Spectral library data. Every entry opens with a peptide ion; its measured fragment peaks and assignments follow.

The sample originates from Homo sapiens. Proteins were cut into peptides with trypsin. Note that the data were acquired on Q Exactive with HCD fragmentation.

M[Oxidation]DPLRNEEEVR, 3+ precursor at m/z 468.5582
101.072  0.02 | 102.055  0.07 Imm-E | 110.072  0.05 | 112.088  0.02 Imm-R-17 | 120.081  0.03 | 127.087  0.07 | 129.103  0.20 | 136.076  0.05 | 143.045  0.02 | 147.114  0.07
153.066  0.03 | 175.119  0.14 y1 | 191.085  0.03 | 199.072  0.07 b2-64 | 201.124  0.02 | 217.065  0.12 | 244.165  0.02 | 263.070  0.09 b2 | 274.188  0.27 y2 | 381.204  0.10 y9^3
403.230  0.06 y3 | 407.865  0.05 | 441.221  0.09 | 447.226  0.28 precursor-64^3 | 462.885  0.10 precursor-17^3 | 463.213  0.03 | 466.236  0.11 y7^2 | 522.774  0.15 y8^2 | 532.274  0.10 y4 | 562.295  0.02 y9-18^2
562.788  0.10 y9-17^2 | 571.302  1.00 y9^2 | 610.341  0.02 | 628.816  0.06 y10^2 | 633.808  0.42 | 646.392  0.02 | 710.390  0.02 | 739.375  0.02 int(PLRNEE) | 775.358  0.02 y6 | 868.407  0.07
Posterior probability: 99%

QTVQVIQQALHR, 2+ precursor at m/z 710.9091
101.072  0.20 a1 | 110.072  0.18 Imm-H | 120.081  0.14 | 129.103  0.42 | 136.077  0.08 | 147.113  0.08 | 175.119  0.26 y1 | 212.104  0.33 b2-18 | 215.141  0.12 | 228.134  0.25 int(VQ)
230.114  0.27 b2 | 294.146  0.17 | 311.173  0.24 b3-18 | 329.185  0.27 b3 | 439.231  0.14 b4-18 | 440.215  0.39 b4-17 | 496.199  0.17 | 496.299  0.22 y4 | 514.388  0.17 | 514.817  0.08
538.303  0.14 b5-18 | 539.283  0.12 b5-17 | 560.977  0.16 | 596.424  0.20 | 608.187  0.20 | 624.363  0.24 y5 | 649.432  0.19 | 691.316  0.21 | 693.881  0.08 | 701.902  0.44 precursor-18^2
702.400  0.46 precursor-18^2+i | 702.889  0.19 | 752.419  0.50 y6 | 865.501  1.00 y7 | 964.573  0.48 y8 | 965.563  0.15 | 1075.601  0.08 y9-17 | 1092.629  0.45 y9 | 1093.617  0.22 | 1191.673  0.18
Posterior probability: 99%